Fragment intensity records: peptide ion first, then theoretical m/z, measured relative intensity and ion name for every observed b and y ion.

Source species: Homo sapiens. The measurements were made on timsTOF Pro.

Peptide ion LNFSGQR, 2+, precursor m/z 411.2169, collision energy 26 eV
"228.134","927" b2
"360.199","513" y3
"447.231","828" y4
"594.299","999" y5
"708.342","792" y6

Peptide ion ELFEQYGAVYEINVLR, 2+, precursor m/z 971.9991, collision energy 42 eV
"390.202","788" b3
"501.314","679" y4
"519.245","822" b4
"614.398","469" y5
"647.304","435" b5
"743.441","449" y6
"810.367","313" b6
"867.388","517" b7
"906.504","999" y7
"938.425","401" b8
"1005.573","510" y8
"1037.494","245" b9
"1076.610","279" y9
"1133.631","843" y10
"1296.695","639" y11
"1424.753","476" y12
"1553.796","591" y13
"1700.864","82" y14

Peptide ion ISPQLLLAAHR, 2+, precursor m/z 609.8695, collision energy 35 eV
"312.178","248" y2
"383.215","213" y3
"426.235","137" b4
"454.252","166" y4
"539.319","181" b5
"567.336","447" y5
"652.403","266" b6
"680.420","999" y6
"793.504","514" y7
"921.563","196" y8
"1018.616","108" y9

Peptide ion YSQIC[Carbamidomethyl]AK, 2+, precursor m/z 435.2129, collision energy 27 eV
"218.150","355" y2
"378.181","312" y3
"491.265","525" y4
"492.245","312" b4
"619.323","600" y5
"706.355","999" y6

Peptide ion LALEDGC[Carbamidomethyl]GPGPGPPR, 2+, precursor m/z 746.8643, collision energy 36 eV
"298.213","367" b3
"369.224","749" y3
"427.255","309" b4
"523.299","507" y5
"580.320","999" y6
"599.304","639" b6
"677.373","903" y7
"734.394","624" y8
"816.356","485" b8
"894.425","808" y9
"951.447","441" y10
"970.430","375" b10
"1066.474","698" y11
"1067.483","705" b11
"1195.516","169" y12
"1308.600","184" y13
"1379.637","404" y14